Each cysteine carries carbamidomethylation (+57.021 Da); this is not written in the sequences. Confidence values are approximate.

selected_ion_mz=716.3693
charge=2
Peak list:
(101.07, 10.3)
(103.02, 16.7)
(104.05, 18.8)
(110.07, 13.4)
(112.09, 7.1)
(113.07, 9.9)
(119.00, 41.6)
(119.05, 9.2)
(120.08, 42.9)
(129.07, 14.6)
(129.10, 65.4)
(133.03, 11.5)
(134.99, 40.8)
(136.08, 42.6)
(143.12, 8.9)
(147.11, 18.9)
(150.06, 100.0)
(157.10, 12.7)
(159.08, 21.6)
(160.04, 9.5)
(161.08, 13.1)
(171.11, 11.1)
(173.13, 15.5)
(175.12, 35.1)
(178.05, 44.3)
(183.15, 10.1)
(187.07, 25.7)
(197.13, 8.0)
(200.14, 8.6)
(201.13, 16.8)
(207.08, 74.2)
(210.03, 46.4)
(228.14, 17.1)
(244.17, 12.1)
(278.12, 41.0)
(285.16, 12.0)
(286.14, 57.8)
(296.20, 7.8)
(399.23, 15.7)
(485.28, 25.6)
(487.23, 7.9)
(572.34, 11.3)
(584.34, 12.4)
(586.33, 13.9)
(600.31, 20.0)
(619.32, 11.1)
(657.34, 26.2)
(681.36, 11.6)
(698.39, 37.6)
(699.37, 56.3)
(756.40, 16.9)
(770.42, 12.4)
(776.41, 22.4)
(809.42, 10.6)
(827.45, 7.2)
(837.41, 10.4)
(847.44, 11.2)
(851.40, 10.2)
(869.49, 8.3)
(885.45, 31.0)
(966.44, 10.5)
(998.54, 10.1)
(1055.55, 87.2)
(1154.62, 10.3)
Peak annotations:
150.06  y_1 +M
207.08  y_2 +G
278.12  y_3 +A
187.07  b_2 +GE
286.14  b_3 +V
399.23  b_4 +I
584.34  b_6 +KG
770.42  b_7 +W
885.45  b_8 +D
998.54  b_9 +I
1055.55  b_10 +G
1154.62  b_11 +V
159.08  a_2
228.14  int. GVA
285.16  int. GVAG
487.23  int. KGWD
104.05  M immonium
What it could be:
1. GEVIKGWDIGVAGM (prob. 0.99)
Chemical formula: C64H102N16O19S | Monoisotopic mass: 1430.7228 Da | Share of listed intensity explained: 37% | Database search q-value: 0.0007 | Observed mass: 1430.724 Da | Cleavage: one end was not made by the enzyme

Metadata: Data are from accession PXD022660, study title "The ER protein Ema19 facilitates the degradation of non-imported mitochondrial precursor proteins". Organisms in this study: Chlamydomonas reinhardtii and Saccharomyces cerevisiae. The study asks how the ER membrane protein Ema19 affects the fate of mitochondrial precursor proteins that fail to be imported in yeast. Conditions of this sample: material: cell lysate; medium: full medium with 2% glucose; extract: GFP-Trap co-immunoprecipitation, on-bead tryptic digest. The proteins had been digested by trypsin. Which instrument? Q Exactive HF. Where isotope peaks gave a fragment's charge, it was converted to its singly charged m/z.